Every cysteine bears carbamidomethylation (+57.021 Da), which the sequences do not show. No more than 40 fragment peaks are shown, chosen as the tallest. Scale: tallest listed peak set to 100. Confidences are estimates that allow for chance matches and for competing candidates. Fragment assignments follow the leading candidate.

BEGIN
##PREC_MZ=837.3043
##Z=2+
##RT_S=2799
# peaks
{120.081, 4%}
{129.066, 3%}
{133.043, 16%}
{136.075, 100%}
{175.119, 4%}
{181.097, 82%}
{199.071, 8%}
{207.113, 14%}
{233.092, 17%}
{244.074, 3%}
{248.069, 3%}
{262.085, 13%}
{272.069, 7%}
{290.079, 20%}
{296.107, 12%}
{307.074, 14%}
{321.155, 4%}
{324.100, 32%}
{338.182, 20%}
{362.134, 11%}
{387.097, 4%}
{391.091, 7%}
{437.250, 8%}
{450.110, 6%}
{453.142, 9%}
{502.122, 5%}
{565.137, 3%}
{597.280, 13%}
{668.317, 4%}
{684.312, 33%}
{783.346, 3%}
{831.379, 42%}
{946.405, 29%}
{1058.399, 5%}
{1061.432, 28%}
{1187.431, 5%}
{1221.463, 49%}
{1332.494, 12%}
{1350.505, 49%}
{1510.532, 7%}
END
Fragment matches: 338.182 y2; 437.250 y3; 597.280 y4; 684.312 y5; 831.379 y6; 946.405 y7; 1061.432 y8; 1221.463 y9; 1350.505 y10; 1510.532 y11; 324.100 b2; 453.142 b3; 321.155 y2-NH3; 1332.494 y10-H2O; 296.107 a2; 248.069 SC internal; 262.085 CE-CO internal; 272.069 CE-H2O internal; 290.079 CE internal; 391.091 CDD internal; 450.110 CEC internal; 565.137 CECD internal; 120.081 F immonium; 133.043 C(cam) immonium; 136.075 Y immonium
Best hit: YCECDDFSCVRY
P(correct): 99%
Other possibilities: none found
PTMs: only the fixed ones
Chemical formula: C69H96N18O25S3
Calculated monoisotopic mass: 1672.5956 Da
Explained intensity: 74%
Organism: Homo sapiens
Order taken from the database: R11-Y12

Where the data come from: Material from Homo sapiens was analysed. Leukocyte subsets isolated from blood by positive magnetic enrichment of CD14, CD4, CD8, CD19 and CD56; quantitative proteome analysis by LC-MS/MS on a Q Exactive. Sample details: clinical group: rheumatoid arthritis; material: CD14+ monocytes; treatment: tocilizumab; time: 4 months; method: LC-MS/MS Q Exactive. Dissociation method: HCD.